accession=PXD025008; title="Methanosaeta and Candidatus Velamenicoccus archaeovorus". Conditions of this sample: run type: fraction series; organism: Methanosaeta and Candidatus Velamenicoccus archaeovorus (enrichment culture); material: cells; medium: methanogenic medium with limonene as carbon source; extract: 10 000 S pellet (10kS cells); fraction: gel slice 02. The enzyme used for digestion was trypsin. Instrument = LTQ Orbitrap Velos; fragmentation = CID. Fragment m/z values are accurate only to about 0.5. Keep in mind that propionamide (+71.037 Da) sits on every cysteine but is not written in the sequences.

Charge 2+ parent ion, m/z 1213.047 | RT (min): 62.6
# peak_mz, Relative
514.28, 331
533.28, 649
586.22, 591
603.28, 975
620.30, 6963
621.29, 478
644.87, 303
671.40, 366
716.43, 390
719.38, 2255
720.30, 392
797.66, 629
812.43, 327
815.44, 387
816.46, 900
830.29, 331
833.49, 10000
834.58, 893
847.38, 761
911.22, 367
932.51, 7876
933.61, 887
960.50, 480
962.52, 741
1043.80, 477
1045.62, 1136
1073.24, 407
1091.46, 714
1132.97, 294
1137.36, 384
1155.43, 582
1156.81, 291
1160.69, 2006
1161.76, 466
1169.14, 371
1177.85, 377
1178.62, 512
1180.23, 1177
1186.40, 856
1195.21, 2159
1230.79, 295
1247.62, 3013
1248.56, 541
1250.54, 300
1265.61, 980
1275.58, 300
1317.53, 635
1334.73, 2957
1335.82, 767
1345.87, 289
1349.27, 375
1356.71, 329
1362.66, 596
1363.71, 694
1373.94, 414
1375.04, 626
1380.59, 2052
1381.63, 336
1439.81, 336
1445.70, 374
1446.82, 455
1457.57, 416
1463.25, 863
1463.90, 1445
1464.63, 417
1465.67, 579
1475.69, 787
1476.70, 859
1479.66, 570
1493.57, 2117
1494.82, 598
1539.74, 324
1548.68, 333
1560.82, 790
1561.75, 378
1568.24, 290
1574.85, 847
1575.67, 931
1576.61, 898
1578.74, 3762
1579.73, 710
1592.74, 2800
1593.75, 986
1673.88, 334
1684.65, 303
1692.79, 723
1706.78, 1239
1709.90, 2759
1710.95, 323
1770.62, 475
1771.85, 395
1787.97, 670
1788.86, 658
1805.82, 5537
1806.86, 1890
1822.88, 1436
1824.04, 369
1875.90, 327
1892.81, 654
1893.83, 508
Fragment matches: y4 533.28; y5 +S 620.30; y6 +V 719.38; y7 +N 833.49; y8 +V 932.51; y9 +I 1045.62; y10 +D 1160.69; y11 +S 1247.62; y12 +S 1334.73; y13 +E 1463.90; y14 +D 1578.74; y15 +M 1709.90; y16 +L 1822.88; b5 603.28; b6 +L 716.43; b7 +M 847.38; b8 +D 962.52; b9 +E 1091.46; b10 +S 1178.62; b11 +S 1265.61; b12 +D 1380.59; b13 +I 1493.57; b14 +V 1592.74; b15 +N 1706.78; b16 +V 1805.82; b17 +S 1892.81; y7-18 815.44; y7-17 816.46; y13-18 1445.70; y14-18 1560.82; y15-17 1692.79; b5-17 586.22; b7-17 830.29; b12-18 1362.66; b13-18 1475.69; b13-17 1476.70; b14-18 1574.85; b14-17 1575.67; b17-17 1875.90; a13 1465.67; y5 13C 621.29; y6 13C 720.30; y7 13C 834.58; y8 13C 933.61; y10 13C 1161.76; y12 13C 1335.82; b12 13C 1381.63; b14-17 13C 1576.61; y14 13C 1579.73; b14 13C 1593.75; y15 13C 1710.95; b16 13C 1806.86; y16 13C 1824.04; b17 13C 1893.83
Peptide: INEDMLMDESSDIVNVSTEQR
ID confidence: almost certain
Alternative assignments: none
Formula: C97H161N27O41S2
Calculated mass: 2424.0785 Da
Intensity explained: 79%
Backbone bonds with an ion: 13 of 20
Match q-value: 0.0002
Residues whose order the peaks leave open: I1-M5, T18-R21